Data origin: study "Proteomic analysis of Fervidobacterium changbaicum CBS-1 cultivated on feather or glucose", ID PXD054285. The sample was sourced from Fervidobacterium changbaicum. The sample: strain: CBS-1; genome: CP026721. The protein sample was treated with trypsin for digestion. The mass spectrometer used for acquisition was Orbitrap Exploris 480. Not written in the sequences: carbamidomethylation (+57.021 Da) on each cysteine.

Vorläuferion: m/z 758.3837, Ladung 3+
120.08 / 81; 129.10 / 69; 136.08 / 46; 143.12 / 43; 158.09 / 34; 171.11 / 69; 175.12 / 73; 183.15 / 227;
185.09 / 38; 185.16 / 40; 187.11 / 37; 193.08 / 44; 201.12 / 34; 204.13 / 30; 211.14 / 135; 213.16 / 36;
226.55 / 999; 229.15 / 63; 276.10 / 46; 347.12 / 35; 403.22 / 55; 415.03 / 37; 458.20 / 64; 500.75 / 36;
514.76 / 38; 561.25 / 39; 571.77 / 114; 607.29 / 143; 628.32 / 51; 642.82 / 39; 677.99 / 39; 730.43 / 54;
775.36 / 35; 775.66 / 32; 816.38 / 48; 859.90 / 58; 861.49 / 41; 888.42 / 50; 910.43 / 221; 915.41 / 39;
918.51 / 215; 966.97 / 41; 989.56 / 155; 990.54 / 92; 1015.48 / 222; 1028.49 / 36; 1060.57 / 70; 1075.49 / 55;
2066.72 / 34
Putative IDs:
#1 SAHGAHPEAGINAAAGMLELLSR - 0.45
#2 SAHGAHPEAGINAAAGMLEILSR - 0.45
Mass alone cannot separate the I and L versions.
Precursor neutral mass: 2272.129 Da
What each peak is, assuming the first:
y(1) 175.12
y(7) 861.49
y(8) 918.51
y(9) 989.56
y(10) 1060.57
b(6) 561.25
b(10) 915.41
b(10)^2 458.20
b(11) 1028.49
b(11)^2 514.76
b(12)^2 571.77
b(13)^2 607.29
b(14)^2 642.82
y(1)-17 158.09